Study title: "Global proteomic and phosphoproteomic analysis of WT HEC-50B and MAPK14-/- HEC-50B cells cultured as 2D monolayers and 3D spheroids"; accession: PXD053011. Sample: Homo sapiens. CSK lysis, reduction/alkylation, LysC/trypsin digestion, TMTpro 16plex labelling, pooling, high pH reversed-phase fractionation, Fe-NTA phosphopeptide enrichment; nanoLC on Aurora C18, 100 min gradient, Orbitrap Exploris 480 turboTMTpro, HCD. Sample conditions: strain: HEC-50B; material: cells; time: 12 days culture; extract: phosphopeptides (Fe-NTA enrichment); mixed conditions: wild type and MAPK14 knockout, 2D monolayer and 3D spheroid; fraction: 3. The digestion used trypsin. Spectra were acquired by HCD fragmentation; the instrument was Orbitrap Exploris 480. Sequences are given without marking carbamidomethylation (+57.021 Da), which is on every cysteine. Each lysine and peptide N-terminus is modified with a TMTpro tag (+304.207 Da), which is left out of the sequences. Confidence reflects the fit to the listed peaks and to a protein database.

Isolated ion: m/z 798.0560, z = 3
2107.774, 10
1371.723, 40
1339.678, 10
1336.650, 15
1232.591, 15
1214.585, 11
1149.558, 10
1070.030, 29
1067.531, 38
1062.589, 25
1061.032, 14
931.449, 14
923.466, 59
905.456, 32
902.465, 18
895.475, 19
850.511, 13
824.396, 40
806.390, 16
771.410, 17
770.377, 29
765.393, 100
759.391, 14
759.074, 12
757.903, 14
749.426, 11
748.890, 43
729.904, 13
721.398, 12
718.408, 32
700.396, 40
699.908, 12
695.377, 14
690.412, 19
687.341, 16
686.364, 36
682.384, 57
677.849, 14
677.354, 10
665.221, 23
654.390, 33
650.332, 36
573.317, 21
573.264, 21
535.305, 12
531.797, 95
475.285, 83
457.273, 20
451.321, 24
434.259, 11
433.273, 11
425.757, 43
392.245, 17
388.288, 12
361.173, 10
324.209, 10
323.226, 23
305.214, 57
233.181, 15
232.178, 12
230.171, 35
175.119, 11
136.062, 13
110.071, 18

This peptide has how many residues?
A total of 15 residues.

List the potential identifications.
- TEDSSVPET[+79.9663]PDNERK 99%

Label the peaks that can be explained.
p-H3PO4^3 765.393, y6^2 531.797, b6 923.466, intact tag 305.214, y4^2 425.757, b5 824.396, y9-H3PO4 1371.723, y9-H3PO4^2 686.364, b3 650.332, b6-H2O 905.456, y6 1062.589, y1 451.321, y7-H3PO4^2 573.317, a6 895.475, b5-H2O 806.390, b9-H3PO4 1232.591, y4 850.511, b2 535.305, b8 1149.558

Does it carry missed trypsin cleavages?
Yes, 1: after R14.

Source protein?
SWI/SNF-related matrix-associated actin-dependent regulator of chromatin subfamily A containing DEAD/H box 1 (SMARCAD1, Q9H4L7), residues 63 to 77.

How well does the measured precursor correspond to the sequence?
Theoretical m/z 798.0557; mass error +0.4 ppm.

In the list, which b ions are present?
b2, b3, b5, b6 and b8.